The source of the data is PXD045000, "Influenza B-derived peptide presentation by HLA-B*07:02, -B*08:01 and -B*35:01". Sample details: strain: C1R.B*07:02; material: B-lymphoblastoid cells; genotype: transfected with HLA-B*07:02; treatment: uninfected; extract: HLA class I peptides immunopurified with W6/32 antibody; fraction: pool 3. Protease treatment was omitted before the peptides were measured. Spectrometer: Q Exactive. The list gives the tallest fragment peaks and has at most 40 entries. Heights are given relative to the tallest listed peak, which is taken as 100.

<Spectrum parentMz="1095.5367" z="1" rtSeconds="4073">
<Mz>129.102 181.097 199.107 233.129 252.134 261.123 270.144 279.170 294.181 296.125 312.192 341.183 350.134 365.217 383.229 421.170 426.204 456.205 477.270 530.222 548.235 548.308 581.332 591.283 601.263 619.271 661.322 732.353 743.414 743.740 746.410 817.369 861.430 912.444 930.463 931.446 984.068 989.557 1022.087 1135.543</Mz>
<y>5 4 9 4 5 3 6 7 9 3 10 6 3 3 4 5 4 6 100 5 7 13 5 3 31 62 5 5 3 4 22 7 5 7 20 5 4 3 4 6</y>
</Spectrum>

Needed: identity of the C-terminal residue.
Phenylalanine, F.

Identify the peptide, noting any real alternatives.
AYDPTAPTLF (prob. 99%)

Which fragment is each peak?
- 181.097: PT-H2O internal
- 199.107: PT internal
- 252.134: PTA-H2O internal
- 270.144: PTA internal
- 279.170: y2
- 294.181: PTL-H2O internal
- 312.192: PTL internal
- 350.134: b3
- 383.229: APTL internal
- 477.270: y4
- 530.222: b5-H2O
- 548.235: b5
- 548.308: y5
- 581.332: PTAPTL internal
- 601.263: b6-H2O
- 619.271: b6
- 746.410: y7
- 817.369: b8
- 861.430: y8
- 912.444: b9-H2O
- 930.463: b9

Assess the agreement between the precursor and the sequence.
Error in ppm: +0.9 (calculated m/z 1095.5357).